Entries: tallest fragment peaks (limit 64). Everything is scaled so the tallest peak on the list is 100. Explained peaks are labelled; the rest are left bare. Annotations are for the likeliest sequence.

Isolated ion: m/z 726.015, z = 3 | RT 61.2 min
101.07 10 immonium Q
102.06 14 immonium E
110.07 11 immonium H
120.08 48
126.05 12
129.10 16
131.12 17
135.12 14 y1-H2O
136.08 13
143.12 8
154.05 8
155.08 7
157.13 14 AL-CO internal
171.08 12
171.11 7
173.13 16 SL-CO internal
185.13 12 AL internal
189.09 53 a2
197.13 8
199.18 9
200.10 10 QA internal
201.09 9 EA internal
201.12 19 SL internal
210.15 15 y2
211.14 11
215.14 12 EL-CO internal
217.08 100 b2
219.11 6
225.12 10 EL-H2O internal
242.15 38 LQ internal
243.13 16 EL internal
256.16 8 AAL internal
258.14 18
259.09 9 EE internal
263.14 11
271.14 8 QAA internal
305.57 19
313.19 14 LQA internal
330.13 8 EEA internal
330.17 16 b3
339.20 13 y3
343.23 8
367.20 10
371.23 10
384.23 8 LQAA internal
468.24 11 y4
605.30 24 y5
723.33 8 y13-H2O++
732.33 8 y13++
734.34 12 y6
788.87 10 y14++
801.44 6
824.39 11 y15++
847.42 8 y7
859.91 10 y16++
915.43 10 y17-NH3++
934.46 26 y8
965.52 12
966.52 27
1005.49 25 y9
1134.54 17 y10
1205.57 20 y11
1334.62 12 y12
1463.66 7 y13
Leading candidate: SELQAALEEAEASLEHEEGK(+6.02) (very strong, 99%)
Calculated monoisotopic mass: 2175.0275 Da
Backbone bonds with an ion: 17 of 19
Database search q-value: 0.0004
Protein: Myosin-1 (Myh1, Q5SX40)
Position in protein: 1545-1564
Taxon: Mus musculus
Precursor neutral mass: 2175.023 Da
Order not shown by the fragments: S1-E2, G19-K20

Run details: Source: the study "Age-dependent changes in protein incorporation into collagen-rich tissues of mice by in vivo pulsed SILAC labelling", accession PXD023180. Organism: Mus musculus. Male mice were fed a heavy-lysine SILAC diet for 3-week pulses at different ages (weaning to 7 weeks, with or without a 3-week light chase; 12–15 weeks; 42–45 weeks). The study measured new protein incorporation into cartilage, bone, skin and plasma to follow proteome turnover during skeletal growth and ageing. Sample details: treatment: pulsed SILAC heavy lysine diet. Cleaved with trypsin. Spectra were acquired by HCD fragmentation.